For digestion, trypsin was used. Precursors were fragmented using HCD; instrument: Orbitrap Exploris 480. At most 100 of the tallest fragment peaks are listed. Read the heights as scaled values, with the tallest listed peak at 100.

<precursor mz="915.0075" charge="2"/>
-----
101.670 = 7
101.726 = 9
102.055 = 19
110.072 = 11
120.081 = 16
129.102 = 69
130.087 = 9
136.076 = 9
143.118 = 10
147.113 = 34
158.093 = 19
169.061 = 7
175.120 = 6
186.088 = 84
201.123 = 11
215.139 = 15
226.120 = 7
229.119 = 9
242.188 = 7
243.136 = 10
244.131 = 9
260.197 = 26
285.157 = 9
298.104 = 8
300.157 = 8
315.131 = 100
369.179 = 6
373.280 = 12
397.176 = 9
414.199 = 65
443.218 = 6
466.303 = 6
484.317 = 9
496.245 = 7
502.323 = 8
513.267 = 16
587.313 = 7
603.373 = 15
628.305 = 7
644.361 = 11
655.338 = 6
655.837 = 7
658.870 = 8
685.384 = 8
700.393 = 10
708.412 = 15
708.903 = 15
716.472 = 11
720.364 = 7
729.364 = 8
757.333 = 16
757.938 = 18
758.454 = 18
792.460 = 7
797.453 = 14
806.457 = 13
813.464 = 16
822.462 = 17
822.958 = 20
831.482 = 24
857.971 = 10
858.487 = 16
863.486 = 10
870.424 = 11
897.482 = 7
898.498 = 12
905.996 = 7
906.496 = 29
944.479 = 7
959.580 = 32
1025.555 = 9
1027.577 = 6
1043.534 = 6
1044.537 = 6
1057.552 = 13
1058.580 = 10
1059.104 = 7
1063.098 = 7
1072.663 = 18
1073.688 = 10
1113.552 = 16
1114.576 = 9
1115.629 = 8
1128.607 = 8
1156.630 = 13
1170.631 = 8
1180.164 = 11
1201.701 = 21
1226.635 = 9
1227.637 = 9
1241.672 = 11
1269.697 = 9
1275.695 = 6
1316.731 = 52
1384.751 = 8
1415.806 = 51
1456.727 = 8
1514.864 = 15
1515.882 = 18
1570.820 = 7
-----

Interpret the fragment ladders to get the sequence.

In neutral form, the 2+ precursor at m/z 915.0075 has a mass of 1828.000 Da.

With water plus a proton (19.018) as the starting point, the y ladder from the C-terminus reads:
y1 147.113: +128.095 = K
y2 260.197: +113.084 = L/I
y3 373.280: +113.083 = L/I
y4 502.323: +129.043 = E
y5 603.373: +101.050 = T
y7 831.482: +228.109 = possibly D + L/I, or E + V, or M + P (order not shown)
y8 959.580: +128.098 = K
y9 1072.663: +113.083 = L/I
y10 1201.701: +129.038 = E
y11 1316.731: +115.030 = D
y12 1415.806: +99.075 = V
y13 1514.864: +99.058 = V
From the last y ion up to MH+: 314.14 = possibly Q + W (order not shown)

b-ion ladder, read starting at the N-terminus, from a single proton (1.007):
b2 186.088: +185.081 = possibly A + N, or G + Q (order not shown)
b3 315.131: +129.043 = E
b4 414.199: +99.068 = V
b5 513.267: +99.068 = V
b7 757.333: +244.066 = possibly D + E (order not shown)
b8 870.424: +113.091 = L/I
b10 1113.552: +243.128 = possibly D + K, or R + S (order not shown)
b11 1226.635: +113.083 = L/I
b13 1456.727: +230.092 = possibly E + T, or M + V (order not shown)
From the last b ion to the whole peptide (MH+, less water): 354.27 = an unread stretch

Between the cleavages of b 1113.552 and y 831.482, by the precursor mass: 115.02 = D

These singly charged ions give only part of the sequence: [gap 185.081]EVVDELKDLTELLK. Any L could be I.

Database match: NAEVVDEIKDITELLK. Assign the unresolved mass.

Gap 185.081 -> NA (185.080)
Calculated mass 1827.983 Da; observed 1828.000 Da.

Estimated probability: 99%
Peak identities: 102.06 = immonium E, 129.10 = y1-H2O, 130.09 = y1-NH3, 147.11 = y1, 158.09 = a2, 169.06 = b2-NH3, 186.09 = b2, 201.12 = internal EV-CO, 215.14 = internal IT, 229.12 = internal EV, 242.19 = y2-H2O, 243.14 = internal EI, 244.13 = internal KD, 260.20 = y2, 298.10 = b3-NH3, 300.16 = internal AEV, 315.13 = b3, 373.28 = y3, 397.18 = b4-NH3, 414.20 = b4, 484.32 = y4-H2O, 496.25 = b5-NH3, 502.32 = y4, 513.27 = b5, 603.37 = y5, 655.34 = b12-H2O^2, 655.84 = b12-NH3^2, 658.87 = y11^2, 708.41 = y12^2, 757.33 = b7, 757.94 = y13^2, 813.46 = y7-H2O, 822.46 = y14^2, 822.96 = y14^2 13C, 831.48 = y7, 857.97 = y15^2, 870.42 = b8, 906.00 = prec-H2O^2, 906.50 = prec-NH3^2, 959.58 = y8, 1072.66 = y9, 1113.55 = b10, 1201.70 = y10, 1226.64 = b11, 1227.64 = b11 13C, 1316.73 = y11, 1415.81 = y12, 1456.73 = b13, 1514.86 = y13